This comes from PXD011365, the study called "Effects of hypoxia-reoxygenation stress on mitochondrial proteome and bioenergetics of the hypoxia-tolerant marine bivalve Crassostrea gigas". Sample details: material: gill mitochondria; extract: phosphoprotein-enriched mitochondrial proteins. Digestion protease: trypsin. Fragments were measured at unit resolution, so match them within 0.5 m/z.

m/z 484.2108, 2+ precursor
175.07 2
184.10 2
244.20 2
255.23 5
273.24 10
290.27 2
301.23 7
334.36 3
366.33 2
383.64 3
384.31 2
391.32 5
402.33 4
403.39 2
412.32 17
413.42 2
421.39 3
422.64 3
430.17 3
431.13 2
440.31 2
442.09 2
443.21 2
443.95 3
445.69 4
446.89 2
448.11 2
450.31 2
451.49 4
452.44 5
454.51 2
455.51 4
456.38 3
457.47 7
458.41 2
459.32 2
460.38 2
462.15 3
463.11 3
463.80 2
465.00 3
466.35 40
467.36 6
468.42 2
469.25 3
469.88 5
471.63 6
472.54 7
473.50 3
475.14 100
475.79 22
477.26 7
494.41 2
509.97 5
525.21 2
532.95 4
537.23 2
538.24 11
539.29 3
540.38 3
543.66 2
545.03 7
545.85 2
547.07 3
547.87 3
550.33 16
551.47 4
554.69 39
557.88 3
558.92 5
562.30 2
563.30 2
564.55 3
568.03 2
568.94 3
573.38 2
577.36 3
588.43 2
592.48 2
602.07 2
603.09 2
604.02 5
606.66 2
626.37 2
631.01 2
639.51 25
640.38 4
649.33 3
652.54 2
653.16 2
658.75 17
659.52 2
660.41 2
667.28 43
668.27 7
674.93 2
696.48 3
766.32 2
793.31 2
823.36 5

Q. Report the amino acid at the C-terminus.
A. That is arginine (R).

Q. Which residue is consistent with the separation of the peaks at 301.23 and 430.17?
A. Observed difference: 128.94. Matching residue: glutamate (E). Residue mass: 129.04.

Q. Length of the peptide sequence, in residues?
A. The peptide is 9 residues long.

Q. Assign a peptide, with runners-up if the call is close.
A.
1) GSGVEM[Oxidation]TDR (confidence 0.99)

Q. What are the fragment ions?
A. prec-H2O++ (475.14), y5 (667.28), y7++ or b5-H2O (412.32), y4 (538.24), y2-NH3 or a4 (273.24), y5 iso1 (668.27), b4 (301.23), y7 (823.36), y3 (391.32), y4 iso1 (539.29), b5 (430.17), b6 (577.36), y5-H2O (649.33), y6 (766.32), y2 (290.27)

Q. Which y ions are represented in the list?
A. y2, y3, y4, y5, y6 and y7.